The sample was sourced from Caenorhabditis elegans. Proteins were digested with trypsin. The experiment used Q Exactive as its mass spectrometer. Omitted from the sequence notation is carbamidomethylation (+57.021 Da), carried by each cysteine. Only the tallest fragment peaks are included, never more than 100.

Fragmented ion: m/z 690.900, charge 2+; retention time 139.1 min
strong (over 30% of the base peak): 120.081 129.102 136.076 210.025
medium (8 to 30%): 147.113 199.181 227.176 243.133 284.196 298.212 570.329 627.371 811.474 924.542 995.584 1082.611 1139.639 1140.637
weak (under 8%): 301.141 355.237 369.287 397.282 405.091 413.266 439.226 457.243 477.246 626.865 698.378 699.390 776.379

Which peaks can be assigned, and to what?
y1 at 147.11, y5 at 698.38, y6 at 811.47, y7 at 924.54, y8 at 995.58, y9 at 1082.61, y10 at 1139.64, y11²⁺ at 626.87, b6 at 457.24, b7 at 570.33, y1-H2O at 129.10, b6-H2O at 439.23, internal AIL at 298.21, Imm-F at 120.08, y10 isotope at 1140.64

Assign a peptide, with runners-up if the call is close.
GALGSAILEFFKK
Confidence in the match: confident

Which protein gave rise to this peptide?
Dihydropteridine reductase (qdpr-1, Q9XVJ3), residues 13 to 25.

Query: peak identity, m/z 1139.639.
m/z 1139.639 is identified as y10, representing the last 10 residues (GSAILEFFKK), charge 1+.

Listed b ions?
b6 and b7.